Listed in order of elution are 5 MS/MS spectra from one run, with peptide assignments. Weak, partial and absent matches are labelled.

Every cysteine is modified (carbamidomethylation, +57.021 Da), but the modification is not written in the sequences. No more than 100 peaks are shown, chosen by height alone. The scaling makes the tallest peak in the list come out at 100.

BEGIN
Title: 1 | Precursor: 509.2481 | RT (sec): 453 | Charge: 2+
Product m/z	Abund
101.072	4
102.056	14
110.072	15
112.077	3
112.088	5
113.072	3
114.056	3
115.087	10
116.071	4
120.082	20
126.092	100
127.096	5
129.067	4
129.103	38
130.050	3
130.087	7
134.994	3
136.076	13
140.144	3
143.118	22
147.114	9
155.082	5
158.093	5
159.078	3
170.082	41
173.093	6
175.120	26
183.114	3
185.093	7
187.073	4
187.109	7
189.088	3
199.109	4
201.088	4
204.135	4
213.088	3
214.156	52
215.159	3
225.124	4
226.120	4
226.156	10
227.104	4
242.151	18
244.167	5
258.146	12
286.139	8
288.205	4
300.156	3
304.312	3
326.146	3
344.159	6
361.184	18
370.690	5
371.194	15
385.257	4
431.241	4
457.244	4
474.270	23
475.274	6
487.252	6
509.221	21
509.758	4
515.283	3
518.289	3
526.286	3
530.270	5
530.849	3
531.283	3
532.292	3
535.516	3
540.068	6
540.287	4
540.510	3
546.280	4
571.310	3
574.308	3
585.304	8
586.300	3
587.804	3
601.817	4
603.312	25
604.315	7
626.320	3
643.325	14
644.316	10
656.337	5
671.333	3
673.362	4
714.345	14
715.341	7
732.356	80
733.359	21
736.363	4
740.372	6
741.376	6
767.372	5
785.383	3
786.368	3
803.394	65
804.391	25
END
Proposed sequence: K[+86.0004]AEELGER
Probability: 98%
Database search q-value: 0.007
Marked peaks:
- 732.36: y(6)
- 803.39: y(7)
- 175.12: y(1)
- 603.31: y(5)
- 804.39: y(7)+i
- 474.27: y(4)
- 733.36: y(6)+i
- 361.18: y(3)
- 102.06: imm. E
- 258.15: a(2)
- 286.14: b(2)
- 585.30: y(5)-18
- 187.11: a(1)
- 604.32: y(5)+i
- 475.27: y(4)+i
- 344.16: y(3)-17
- 112.09: imm. R-17
- 158.09: y(1)-17
- 457.24: y(4)-17
- 785.38: y(7)-18
- 586.30: y(5)-18+i
- 786.37: y(7)-17
- 300.16: internal ELG

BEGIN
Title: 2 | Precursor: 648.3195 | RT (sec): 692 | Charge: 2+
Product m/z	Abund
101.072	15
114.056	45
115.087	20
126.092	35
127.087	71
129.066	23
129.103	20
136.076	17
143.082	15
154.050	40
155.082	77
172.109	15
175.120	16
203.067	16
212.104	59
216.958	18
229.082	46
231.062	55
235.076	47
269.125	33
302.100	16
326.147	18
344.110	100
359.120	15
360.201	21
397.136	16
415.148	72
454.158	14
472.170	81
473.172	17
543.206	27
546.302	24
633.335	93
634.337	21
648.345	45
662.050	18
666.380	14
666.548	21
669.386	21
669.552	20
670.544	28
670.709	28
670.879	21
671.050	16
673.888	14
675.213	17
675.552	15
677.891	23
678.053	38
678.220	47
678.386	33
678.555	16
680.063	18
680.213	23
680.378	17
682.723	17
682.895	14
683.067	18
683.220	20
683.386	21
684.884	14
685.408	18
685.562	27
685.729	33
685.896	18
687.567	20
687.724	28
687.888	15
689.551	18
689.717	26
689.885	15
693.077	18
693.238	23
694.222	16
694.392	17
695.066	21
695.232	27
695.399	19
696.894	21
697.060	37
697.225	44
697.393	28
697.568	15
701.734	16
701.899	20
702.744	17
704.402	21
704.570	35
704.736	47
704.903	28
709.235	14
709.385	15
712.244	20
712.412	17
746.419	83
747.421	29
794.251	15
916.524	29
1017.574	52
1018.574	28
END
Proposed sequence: SM[+15.9949]TK[+86.0004]LSSVANR
Probability: 90%
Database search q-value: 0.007
Marked peaks:
- 633.34: y(6)
- 746.42: y(7)
- 235.08: b(2)
- 747.42: y(7)+i
- 546.30: y(5)
- 634.34: y(6)+i
- 360.20: y(3)
- 175.12: y(1)

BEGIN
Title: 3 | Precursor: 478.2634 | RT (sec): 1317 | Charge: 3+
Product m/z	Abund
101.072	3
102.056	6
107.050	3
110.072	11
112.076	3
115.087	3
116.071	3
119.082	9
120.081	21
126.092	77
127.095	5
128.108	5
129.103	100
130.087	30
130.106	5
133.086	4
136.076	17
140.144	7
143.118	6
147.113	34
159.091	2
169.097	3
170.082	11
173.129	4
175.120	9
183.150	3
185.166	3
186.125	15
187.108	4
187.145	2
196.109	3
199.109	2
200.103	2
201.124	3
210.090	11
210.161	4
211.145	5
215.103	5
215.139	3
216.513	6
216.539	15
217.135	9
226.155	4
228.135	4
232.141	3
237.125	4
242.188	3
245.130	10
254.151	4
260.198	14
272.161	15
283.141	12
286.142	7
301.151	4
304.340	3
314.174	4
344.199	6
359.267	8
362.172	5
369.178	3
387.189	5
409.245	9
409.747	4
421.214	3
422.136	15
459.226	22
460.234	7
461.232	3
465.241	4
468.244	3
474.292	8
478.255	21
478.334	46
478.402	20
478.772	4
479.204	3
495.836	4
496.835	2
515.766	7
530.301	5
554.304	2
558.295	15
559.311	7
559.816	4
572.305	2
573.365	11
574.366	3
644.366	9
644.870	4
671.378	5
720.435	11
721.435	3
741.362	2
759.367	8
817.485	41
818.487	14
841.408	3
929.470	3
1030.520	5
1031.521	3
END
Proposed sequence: TK[+86.0004]DGKPFVDVLK
Probability: 85%
Not ruled out: TKDGK[+86.0004]PFVDVLK (prob. 10%)
The site of the modification is ambiguous.
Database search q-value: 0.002
Marked peaks for the first candidate:
- 129.10: y(1)-18
- 817.49: y(7)
- 147.11: y(1)
- 130.09: y(1)-17
- 459.23: internal PFVD
- 478.26: precursor^3
- 120.08: imm. F
- 558.30: internal PFVDV
- 818.49: y(7)+i
- 260.20: y(2)
- 720.44: y(6)
- 573.37: y(5)
- 409.25: y(7)^2
- 359.27: y(3)
- 474.29: y(4)
- 460.23: internal PFVD+i
- 559.31: y(10)^2
- 344.20: internal PFV
- 130.11: y(1)-18+i
- 671.38: internal PFVDVL
- 362.17: internal FVD
- 314.17: internal VDV
- 409.75: y(7)^2+i
- 559.82: y(10)^2+i
- 301.15: internal DGK
- 242.19: y(2)-18
- 721.44: y(6)+i
- 461.23: internal PFVD+2i
- 574.37: y(5)+i

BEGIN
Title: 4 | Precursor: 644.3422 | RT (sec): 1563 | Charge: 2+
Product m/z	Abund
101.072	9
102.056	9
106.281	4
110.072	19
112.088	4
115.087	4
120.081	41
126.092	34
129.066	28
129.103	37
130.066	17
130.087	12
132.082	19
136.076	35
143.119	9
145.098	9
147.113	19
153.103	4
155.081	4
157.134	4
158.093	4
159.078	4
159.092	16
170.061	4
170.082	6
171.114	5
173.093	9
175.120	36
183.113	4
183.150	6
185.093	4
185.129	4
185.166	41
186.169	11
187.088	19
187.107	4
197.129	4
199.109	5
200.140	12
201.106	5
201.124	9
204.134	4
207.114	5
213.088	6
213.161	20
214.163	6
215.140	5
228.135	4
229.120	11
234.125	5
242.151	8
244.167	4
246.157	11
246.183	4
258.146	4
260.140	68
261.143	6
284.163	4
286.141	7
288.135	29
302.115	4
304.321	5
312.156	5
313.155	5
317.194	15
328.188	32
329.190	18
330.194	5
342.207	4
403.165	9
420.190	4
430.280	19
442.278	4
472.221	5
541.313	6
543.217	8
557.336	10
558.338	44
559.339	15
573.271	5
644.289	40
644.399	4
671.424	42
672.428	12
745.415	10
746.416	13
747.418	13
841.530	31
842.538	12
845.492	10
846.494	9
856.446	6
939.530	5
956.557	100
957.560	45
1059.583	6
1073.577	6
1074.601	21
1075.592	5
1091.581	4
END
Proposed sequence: TWDK[+86.0004]LQLAAR
Probability: 95%
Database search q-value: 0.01
Marked peaks:
- 260.14: a(2)
- 558.34: y(5)
- 671.42: y(6)
- 175.12: y(1)
- 288.14: b(2)
- 430.28: y(4)
- 159.09: imm. W
- 317.19: y(3)
- 559.34: y(5)+i
- 672.43: y(6)+i
- 246.16: y(2)
- 403.17: b(3)
- 101.07: imm. Q
- 261.14: a(2)+i
- 541.31: y(5)-17
- 112.09: imm. R-17
- 158.09: y(1)-17

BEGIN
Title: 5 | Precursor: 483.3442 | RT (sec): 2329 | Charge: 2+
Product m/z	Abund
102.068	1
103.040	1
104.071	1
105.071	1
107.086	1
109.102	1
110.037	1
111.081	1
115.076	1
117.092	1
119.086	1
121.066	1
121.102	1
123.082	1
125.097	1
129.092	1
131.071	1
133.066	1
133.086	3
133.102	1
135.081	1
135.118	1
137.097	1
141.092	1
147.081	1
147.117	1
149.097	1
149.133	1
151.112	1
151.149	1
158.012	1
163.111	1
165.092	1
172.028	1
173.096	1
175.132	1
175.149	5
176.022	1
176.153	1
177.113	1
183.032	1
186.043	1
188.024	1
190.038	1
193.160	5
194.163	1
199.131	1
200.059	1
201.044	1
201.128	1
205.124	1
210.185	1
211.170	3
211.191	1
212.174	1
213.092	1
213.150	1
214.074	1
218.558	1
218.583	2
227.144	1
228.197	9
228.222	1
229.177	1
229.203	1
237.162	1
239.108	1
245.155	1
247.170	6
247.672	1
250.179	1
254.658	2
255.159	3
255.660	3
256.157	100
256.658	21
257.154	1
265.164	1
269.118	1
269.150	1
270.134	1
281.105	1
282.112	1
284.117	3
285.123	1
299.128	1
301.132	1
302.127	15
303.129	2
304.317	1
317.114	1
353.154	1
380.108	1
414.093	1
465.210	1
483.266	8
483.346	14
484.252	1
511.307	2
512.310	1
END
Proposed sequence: unassigned

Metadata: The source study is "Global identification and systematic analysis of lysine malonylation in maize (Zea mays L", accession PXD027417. organism=Zea mays. Qualitative survey of lysine malonylation in maize young leaves. Leaf protein pooled from three plants was digested, fractionated and enriched with an anti-malonyllysine antibody, then analysed by LC-MS/MS to map malonylation sites; there is no comparison between conditions. Conditions of this sample: strain: Qingnong-11; material: young leaves; time: four-leaf stage; setting: greenhouse, 25 °C; extract: anti-malonyllysine antibody enrichment of tryptic peptides. Proteins were digested with trypsin. The measurements used Q Exactive Plus as the mass spectrometer and HCD for fragmentation.